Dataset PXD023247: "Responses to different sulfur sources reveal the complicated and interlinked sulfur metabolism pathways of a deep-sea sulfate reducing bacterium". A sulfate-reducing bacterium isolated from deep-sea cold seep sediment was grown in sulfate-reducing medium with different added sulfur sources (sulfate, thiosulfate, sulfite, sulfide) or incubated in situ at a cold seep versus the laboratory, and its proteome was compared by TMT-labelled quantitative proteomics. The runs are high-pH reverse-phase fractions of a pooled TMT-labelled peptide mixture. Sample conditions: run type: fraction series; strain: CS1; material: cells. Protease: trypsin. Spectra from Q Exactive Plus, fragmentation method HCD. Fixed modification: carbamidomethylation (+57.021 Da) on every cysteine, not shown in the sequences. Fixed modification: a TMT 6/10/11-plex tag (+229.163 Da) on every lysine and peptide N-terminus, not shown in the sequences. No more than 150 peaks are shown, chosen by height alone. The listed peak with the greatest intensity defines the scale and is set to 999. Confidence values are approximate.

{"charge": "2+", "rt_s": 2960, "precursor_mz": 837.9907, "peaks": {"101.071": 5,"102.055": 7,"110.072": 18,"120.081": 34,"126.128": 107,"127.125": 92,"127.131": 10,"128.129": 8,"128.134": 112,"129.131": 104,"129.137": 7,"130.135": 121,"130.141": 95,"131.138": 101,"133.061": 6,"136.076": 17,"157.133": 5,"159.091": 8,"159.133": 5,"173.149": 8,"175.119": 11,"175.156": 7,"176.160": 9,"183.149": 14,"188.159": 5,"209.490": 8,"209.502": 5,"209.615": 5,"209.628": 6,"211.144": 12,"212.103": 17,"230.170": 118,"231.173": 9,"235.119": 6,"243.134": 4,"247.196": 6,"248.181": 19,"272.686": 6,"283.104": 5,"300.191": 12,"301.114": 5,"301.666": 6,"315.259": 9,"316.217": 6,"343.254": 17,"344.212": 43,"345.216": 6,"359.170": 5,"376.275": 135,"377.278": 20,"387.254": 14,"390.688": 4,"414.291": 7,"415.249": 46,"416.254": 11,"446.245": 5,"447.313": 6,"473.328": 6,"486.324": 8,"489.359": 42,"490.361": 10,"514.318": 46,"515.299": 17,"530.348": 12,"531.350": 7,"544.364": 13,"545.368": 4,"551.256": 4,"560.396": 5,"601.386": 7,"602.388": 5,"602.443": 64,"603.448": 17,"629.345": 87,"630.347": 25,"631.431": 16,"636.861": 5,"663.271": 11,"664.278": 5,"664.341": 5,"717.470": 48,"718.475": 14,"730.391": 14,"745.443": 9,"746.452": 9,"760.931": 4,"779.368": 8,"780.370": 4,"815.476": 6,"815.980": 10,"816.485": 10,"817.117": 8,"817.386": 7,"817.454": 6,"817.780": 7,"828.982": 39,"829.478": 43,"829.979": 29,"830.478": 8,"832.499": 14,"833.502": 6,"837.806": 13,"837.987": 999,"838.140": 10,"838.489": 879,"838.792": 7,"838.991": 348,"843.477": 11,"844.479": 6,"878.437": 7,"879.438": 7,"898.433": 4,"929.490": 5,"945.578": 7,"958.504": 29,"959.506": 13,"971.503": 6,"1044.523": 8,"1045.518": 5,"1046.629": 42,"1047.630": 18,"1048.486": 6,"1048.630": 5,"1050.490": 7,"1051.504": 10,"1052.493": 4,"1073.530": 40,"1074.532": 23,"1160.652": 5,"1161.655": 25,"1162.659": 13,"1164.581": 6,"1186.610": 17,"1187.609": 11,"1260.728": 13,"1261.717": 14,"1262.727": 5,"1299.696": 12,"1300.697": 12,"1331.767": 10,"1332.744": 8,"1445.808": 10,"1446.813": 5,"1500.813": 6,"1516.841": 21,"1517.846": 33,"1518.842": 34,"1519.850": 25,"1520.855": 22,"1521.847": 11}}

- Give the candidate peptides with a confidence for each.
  {"NAVDTLDDILK": "99%"}

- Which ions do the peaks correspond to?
  126.128 [tag reporter], 127.125 [tag reporter], 127.131 [tag reporter], 128.129 [tag reporter], 128.134 [tag reporter], 129.131 [tag reporter], 129.137 [tag reporter], 130.135 [tag reporter], 130.141 [tag reporter], 131.138 [tag reporter], 230.170 [tag ion], 231.173 [tag ion isotope], 316.217 [a1], 344.212 [b1], 345.216 [b1 isotope], 376.275 [y1], 377.278 [y1 isotope], 387.254 [a2], 415.249 [b2], 416.254 [b2 isotope], 486.324 [a3], 489.359 [y2], 490.361 [y2 isotope], 514.318 [b3], 515.299 [y7-NH3^2+], 602.443 [y3], 603.448 [y3 isotope], 629.345 [b4], 630.347 [b4 isotope], 717.470 [y4], 718.475 [y4 isotope], 730.391 [b5], 815.476 [y5-NH3], 828.982 [parent-H2O^2+], 829.478 [parent-NH3^2+], 829.979 [parent-NH3^2+ isotope], 830.478 [parent-NH3^2+ 2nd isotope], 832.499 [y5], 833.502 [y5 isotope], 837.987 [parent^2+], 838.489 [parent^2+ isotope], 838.991 [parent^2+ 2nd isotope], 843.477 [b6], 844.479 [b6 isotope], 945.578 [y6], 958.504 [b7], 959.506 [b7 isotope], 1046.629 [y7], 1047.630 [y7 isotope], 1048.630 [y7 2nd isotope], 1073.530 [b8], 1074.532 [b8 isotope], 1161.655 [y8], 1162.659 [y8 isotope], 1186.610 [b9], 1187.609 [b9 isotope], 1260.728 [y9], 1299.696 [b10], 1300.697 [b10 isotope], 1331.767 [y10]

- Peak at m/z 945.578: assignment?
  The peak at m/z 945.578 is assigned to y6, which represents the last 6 residues (LDDILK), charge 1+.

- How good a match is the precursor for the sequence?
  Compared with the calculated m/z (837.9875), the error amounts to +3.8 ppm.

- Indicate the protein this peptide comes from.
  Pyruvate kinase (DQK91_22470, A0A6P1ZBI6), residues 28 to 38; number of other genes with the same peptide: 2.